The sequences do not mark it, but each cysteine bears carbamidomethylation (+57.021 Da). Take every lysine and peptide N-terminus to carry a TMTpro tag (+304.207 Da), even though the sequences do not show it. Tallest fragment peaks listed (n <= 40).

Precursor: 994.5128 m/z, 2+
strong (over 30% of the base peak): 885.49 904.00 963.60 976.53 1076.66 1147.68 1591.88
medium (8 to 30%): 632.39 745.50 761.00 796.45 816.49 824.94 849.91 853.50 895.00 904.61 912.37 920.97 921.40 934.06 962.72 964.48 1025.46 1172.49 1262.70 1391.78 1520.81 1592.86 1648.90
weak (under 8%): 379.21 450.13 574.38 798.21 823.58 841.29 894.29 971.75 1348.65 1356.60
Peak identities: 963.60: b6, 1591.88: b12, 1076.66: b7, 1147.68: b8, 1520.81: b11, 816.49: b5, 1391.78: b10, 1648.90: b13, 745.50: b4, 1172.49: y11, 912.37: y9, 632.39: b3, 1025.46: y10, 1262.70: b9, 964.48: b6 13C, 1592.86: b12 13C, 379.21: y4-H2O, 894.29: y9-H2O, 841.29: y8, 1356.60: y13, 450.13: y5-H2O
Possible peptides:
1. DIVLAFLADEEAGGTY, probability 0.99
Modified residues: only the fixed ones; Chemical formula: C84[13C]7H139N17[15N]2O30; Calculated monoisotopic mass: 1987.0111 Da; Precursor mass error: -0.0 ppm; Matched intensity: 45%; Organism: Streptomyces formicae; Neutral mass: 1987.011 Da; Specificity: one end was not made by the enzyme

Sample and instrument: The sample was obtained from Streptomyces formicae. Recorded for this sample: material: whole-cell biomass; medium: SFM agar; time: 5 days growth. Protease for the digest: trypsin. Peptides were fragmented with CID and the spectra were recorded on Orbitrap Eclipse. Fragment masses are of low resolution, good to about 0.5 m/z.